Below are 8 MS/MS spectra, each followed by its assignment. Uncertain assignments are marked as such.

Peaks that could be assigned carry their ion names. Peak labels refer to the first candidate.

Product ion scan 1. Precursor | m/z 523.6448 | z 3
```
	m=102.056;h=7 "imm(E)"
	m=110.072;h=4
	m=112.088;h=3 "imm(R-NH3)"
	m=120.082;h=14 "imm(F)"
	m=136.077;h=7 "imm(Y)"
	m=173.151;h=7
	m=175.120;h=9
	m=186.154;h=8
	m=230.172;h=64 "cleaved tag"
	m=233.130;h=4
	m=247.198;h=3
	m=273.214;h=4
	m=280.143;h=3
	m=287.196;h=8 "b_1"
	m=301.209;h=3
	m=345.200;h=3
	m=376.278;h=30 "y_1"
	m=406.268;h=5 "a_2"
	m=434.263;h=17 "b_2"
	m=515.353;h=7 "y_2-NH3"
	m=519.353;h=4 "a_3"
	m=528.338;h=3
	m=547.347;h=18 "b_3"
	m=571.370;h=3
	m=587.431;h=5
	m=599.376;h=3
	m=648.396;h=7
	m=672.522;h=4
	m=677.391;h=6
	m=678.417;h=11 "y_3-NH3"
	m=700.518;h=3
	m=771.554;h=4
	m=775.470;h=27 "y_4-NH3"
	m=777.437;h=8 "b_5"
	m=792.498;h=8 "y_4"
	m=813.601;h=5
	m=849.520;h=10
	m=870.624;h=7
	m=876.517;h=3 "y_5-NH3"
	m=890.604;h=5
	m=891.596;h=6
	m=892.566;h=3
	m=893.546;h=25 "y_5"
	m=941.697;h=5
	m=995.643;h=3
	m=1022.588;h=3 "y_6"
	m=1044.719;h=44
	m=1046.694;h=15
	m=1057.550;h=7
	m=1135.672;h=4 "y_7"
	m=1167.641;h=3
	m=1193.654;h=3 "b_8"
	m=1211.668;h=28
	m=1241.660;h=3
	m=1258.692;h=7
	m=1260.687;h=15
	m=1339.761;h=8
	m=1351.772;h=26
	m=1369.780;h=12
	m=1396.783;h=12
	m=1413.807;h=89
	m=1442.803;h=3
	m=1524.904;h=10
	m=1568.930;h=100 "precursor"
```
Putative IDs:
1. [+229.1629]-GFLETPYRK[+229.1629] (0.99)

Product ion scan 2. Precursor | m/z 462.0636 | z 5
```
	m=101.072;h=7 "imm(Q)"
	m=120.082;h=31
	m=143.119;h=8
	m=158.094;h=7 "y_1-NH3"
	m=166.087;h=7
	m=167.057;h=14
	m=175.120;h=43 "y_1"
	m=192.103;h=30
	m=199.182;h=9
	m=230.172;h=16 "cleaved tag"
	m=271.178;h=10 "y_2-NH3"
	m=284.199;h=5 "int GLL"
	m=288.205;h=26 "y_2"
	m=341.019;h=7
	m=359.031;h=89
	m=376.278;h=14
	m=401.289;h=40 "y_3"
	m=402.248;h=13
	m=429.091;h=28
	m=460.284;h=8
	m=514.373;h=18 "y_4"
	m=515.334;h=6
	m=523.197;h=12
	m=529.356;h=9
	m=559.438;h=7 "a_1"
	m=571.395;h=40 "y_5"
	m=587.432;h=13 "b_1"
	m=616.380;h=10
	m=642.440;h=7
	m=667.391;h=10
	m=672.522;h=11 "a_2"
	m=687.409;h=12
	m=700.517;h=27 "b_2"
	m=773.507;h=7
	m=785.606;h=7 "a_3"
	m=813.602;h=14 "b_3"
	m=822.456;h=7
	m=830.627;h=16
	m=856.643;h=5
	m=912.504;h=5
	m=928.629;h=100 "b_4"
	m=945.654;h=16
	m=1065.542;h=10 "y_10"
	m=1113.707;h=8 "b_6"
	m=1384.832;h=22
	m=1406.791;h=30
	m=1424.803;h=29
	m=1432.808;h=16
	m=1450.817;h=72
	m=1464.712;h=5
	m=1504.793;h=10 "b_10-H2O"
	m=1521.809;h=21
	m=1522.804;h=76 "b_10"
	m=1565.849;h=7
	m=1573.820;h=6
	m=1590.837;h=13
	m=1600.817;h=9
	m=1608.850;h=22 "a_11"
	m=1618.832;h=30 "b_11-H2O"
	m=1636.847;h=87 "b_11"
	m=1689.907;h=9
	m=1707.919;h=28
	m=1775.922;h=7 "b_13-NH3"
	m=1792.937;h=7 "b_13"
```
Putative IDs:
1. [+229.1629]-K[+229.1629]LLDQGQAGDNVGLLLR, carrying a calcium ion in place of two protons (+37.947 Da) at an undetermined site (0.90)

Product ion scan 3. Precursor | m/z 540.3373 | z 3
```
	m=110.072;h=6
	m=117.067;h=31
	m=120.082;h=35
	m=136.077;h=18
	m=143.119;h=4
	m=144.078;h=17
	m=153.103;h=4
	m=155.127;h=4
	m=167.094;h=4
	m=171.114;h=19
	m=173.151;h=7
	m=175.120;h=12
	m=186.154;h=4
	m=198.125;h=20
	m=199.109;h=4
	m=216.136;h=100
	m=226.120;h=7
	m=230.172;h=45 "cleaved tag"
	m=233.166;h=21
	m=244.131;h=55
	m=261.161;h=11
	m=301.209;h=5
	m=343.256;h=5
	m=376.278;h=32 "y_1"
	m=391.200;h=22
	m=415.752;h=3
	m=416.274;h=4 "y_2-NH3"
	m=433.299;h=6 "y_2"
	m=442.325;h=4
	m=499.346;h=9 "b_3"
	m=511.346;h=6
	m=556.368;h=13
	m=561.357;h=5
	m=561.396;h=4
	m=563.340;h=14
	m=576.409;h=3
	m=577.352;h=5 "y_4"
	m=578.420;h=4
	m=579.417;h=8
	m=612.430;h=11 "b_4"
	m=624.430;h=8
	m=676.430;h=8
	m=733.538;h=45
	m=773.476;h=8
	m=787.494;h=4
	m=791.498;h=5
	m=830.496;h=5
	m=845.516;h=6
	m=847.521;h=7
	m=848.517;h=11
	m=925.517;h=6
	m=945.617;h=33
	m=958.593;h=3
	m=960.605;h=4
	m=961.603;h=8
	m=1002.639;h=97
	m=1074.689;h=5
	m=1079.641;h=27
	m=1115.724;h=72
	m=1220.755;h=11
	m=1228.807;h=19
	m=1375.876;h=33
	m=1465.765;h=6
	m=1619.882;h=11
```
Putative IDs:
1. [+229.1629]-GLVIVTGATGSGK[+229.1629] at M+1 (0.60)

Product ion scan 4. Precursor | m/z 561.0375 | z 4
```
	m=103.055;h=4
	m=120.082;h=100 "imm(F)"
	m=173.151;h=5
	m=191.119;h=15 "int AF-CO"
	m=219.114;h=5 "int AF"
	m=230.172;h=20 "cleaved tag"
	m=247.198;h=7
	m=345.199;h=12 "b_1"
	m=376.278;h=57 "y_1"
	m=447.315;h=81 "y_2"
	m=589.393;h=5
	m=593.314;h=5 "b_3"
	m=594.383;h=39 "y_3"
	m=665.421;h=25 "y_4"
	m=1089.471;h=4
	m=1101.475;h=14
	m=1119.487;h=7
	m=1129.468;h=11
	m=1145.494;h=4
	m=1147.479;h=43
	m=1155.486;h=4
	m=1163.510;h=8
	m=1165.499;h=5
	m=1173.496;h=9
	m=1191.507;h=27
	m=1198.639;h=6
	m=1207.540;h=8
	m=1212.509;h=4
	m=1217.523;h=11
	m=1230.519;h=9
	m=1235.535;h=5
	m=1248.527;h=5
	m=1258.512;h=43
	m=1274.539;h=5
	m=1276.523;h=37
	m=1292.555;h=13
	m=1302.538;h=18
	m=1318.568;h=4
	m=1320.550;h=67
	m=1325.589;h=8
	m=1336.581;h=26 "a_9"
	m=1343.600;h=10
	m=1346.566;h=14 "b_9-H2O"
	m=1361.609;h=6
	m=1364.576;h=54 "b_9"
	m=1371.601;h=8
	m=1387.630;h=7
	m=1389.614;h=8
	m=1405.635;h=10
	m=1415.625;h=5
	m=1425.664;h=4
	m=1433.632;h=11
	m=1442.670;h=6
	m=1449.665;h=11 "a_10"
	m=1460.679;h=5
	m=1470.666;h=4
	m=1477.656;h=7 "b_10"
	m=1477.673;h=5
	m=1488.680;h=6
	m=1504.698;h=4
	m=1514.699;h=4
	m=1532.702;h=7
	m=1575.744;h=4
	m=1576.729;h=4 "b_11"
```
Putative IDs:
1. [+229.1629]-DFTFVC[+57.0215]PTEIVAFAK[+229.1629] + a calcium ion in place of two protons (+37.947 Da) (site open) (0.90)

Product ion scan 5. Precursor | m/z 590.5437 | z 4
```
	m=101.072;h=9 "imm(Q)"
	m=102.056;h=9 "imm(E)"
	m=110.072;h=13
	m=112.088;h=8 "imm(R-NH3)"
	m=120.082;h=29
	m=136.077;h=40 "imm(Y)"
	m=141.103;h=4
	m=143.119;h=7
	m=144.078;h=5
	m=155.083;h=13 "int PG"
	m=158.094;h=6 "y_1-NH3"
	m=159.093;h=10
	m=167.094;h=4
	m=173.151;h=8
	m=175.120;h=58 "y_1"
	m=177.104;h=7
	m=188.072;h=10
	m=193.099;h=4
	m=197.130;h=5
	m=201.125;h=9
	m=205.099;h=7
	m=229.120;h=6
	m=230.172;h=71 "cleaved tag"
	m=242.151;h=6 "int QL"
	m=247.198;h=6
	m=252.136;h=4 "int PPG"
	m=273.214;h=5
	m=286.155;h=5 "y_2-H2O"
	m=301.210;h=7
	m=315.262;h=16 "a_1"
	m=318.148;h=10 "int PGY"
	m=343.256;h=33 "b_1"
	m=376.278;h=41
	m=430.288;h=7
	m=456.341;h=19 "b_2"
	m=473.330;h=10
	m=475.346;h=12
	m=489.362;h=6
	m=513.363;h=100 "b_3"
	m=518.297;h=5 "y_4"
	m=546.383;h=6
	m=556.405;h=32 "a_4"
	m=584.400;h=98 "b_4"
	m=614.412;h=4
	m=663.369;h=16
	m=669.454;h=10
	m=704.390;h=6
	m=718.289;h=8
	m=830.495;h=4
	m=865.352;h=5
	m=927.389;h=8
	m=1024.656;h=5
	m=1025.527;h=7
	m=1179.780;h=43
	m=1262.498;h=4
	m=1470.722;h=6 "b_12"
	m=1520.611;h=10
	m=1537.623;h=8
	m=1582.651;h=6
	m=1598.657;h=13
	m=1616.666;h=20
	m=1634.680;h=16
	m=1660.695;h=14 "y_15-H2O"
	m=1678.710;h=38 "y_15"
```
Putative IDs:
1. [+229.1629]-LIGAPPGYVGYDEGGQLTER plus a potassium ion in place of a proton (+37.956 Da), site not determined (0.40)

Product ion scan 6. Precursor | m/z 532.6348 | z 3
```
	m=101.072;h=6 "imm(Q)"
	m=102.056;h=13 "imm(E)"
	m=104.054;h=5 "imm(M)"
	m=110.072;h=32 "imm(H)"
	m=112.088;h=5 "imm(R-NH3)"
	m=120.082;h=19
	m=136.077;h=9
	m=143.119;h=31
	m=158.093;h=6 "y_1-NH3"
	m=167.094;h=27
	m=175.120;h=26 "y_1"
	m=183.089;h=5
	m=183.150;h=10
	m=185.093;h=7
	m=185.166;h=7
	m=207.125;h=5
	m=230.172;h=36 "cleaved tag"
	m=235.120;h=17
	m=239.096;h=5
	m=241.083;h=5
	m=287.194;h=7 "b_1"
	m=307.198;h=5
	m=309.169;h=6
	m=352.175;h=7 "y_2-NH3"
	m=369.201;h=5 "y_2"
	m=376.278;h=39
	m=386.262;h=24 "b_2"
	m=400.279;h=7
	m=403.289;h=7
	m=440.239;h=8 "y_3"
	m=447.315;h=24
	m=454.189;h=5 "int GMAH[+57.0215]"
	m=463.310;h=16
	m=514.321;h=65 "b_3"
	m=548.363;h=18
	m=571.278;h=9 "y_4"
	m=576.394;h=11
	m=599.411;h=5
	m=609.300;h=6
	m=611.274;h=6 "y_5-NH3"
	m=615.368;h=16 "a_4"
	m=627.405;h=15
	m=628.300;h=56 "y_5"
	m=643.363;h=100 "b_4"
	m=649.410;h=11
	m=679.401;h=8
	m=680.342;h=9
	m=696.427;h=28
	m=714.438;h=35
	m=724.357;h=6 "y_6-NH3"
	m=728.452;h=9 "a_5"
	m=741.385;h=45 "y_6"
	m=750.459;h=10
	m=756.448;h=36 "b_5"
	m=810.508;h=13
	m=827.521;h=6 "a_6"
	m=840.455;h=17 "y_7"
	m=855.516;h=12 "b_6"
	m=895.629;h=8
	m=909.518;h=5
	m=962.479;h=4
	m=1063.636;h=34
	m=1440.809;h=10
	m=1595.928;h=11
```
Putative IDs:
1. [+229.1629]-GVQEIVIGMAH[+57.0215]R (0.90)

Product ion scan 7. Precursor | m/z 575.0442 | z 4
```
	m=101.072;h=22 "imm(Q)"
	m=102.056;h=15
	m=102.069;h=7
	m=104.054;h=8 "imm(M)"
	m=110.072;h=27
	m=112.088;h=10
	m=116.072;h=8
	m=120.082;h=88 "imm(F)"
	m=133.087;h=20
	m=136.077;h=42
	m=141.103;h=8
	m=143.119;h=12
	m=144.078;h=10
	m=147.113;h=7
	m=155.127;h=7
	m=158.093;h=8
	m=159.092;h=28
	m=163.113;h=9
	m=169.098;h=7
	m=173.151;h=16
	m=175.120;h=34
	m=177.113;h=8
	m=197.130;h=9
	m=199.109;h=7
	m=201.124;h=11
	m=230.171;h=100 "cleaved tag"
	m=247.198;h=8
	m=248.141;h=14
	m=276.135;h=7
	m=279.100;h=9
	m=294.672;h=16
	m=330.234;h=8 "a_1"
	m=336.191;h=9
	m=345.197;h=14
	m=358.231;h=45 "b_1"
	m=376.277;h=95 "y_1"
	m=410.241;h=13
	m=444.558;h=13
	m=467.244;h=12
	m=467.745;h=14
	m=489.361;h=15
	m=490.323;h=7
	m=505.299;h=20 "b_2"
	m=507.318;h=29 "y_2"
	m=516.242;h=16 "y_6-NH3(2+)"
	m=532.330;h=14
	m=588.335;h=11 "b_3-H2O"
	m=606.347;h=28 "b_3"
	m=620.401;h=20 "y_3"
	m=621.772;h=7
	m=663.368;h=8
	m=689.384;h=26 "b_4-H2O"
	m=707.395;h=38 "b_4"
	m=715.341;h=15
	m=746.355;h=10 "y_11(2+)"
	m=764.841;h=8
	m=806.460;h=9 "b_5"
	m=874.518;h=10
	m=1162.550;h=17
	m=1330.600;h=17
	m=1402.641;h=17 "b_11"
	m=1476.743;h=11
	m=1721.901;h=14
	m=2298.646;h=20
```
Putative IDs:
1. [+229.1629]-QFTTVVADTGDFQLMK[+229.1629] plus a calcium ion in place of two protons (+37.947 Da), site not determined (0.90)

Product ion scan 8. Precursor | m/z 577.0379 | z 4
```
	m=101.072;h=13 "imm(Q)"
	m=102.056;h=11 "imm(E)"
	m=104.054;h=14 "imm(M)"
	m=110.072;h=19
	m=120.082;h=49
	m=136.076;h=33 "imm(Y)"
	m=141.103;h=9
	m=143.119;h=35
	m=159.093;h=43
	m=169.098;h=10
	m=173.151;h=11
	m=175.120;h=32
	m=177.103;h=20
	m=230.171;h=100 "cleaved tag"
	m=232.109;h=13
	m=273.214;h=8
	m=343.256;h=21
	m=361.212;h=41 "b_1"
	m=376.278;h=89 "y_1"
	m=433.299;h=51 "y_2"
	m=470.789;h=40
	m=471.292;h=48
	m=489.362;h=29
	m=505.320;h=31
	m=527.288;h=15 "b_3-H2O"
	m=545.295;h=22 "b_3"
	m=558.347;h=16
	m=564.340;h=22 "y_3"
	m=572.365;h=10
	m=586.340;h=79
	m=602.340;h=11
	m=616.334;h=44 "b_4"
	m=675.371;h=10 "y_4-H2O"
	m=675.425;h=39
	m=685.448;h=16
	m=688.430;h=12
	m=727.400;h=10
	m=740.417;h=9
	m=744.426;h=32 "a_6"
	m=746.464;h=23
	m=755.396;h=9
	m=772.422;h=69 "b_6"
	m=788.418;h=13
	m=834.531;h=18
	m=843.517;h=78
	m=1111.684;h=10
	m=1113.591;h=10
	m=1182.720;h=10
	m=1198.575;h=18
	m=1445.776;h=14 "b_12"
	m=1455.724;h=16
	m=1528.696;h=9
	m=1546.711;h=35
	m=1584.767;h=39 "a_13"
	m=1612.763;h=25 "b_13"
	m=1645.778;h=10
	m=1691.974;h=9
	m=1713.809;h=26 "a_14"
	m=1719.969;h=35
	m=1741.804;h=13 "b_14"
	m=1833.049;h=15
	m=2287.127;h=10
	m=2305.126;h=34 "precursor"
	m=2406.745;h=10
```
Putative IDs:
1. [+229.1629]-MPSAVGYQPTLAEEMGK[+229.1629] + a calcium ion in place of two protons (+37.947 Da) (site open) (0.90)

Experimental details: Taxon: Cupriavidus necator H16. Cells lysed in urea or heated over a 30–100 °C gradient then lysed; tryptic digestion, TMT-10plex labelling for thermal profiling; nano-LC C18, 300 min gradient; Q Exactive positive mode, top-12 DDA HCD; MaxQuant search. The digesting enzyme was trypsin. Run on Q Exactive. Charge deconvolution was applied to those fragments whose charge was readable.